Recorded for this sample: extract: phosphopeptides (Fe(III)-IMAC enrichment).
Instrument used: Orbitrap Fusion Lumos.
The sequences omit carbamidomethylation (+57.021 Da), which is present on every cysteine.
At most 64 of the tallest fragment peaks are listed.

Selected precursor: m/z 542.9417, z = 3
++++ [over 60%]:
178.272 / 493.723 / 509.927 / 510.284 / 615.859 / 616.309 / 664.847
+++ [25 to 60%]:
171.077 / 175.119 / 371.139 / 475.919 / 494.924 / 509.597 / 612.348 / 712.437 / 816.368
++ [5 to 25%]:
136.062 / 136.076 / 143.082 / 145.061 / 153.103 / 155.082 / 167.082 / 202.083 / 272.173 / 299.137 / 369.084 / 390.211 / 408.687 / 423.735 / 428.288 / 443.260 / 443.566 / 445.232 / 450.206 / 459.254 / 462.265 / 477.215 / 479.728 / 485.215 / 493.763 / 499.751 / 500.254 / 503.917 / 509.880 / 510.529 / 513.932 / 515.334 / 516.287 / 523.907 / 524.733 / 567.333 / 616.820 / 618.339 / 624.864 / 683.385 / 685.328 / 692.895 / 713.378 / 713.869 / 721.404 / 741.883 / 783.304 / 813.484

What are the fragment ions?
175.12: y1
612.35: y6
683.39: y7
664.85: y12++
713.38: y13++
475.92: y13+++
741.88: y14++
494.92: y14+++
513.93: y15+++
145.06: b2
202.08: b3
299.14: b4
567.33: y11-H3PO4++
615.86: y12-H3PO4++
692.90: y14-H3PO4++
721.40: y15-H3PO4++
423.74: b9-H3PO4++
459.25: b10-H3PO4++
510.28: prec-H3PO4+++
713.87: y13++ isotope

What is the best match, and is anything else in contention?
SGGPPPKRS(+79.97)APSGPVR
Est. probability: 0.99